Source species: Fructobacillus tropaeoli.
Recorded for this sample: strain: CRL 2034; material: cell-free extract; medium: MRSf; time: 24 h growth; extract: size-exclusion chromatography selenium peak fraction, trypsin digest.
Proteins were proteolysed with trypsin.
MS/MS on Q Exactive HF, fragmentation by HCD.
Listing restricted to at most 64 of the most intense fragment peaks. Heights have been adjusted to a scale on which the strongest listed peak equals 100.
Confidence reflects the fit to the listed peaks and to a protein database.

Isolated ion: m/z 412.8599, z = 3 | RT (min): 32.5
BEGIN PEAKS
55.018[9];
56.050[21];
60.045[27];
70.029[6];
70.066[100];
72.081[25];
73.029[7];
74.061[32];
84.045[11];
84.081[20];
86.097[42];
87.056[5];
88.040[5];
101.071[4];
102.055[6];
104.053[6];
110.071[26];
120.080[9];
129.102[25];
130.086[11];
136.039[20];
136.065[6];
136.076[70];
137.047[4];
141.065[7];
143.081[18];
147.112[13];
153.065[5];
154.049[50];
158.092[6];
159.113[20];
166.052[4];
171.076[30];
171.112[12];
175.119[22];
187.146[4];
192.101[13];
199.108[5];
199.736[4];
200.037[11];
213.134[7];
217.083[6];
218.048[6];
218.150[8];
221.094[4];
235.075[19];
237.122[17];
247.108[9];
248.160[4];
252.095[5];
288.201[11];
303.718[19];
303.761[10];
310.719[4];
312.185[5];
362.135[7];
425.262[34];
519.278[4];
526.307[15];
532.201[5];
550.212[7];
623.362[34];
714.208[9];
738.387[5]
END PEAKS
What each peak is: 60.045: a1, 70.066: P immonium, 74.061: T immonium, 86.097: L/I immonium, 88.040: D immonium, 104.053: M immonium, 110.071: H immonium, 136.076: Y immonium, 158.092: y1-NH3, 171.076: b2-CH4SO, 171.112: int PT-CO, 175.119: y1, 199.108: int PT, 213.134: y3++, 217.083: int TD, 235.075: b2, 288.201: y2, 312.185: y5++, 425.262: y3, 526.307: y4, 550.212: b5-CH4SO, 623.362: y5, 738.387: y6
Proposed peptides: {"SM[Oxidation]YTDPTHIR": "very high, 99%"}
PTMs: oxidation on M2
Theoretical neutral mass: 1235.5605 Da
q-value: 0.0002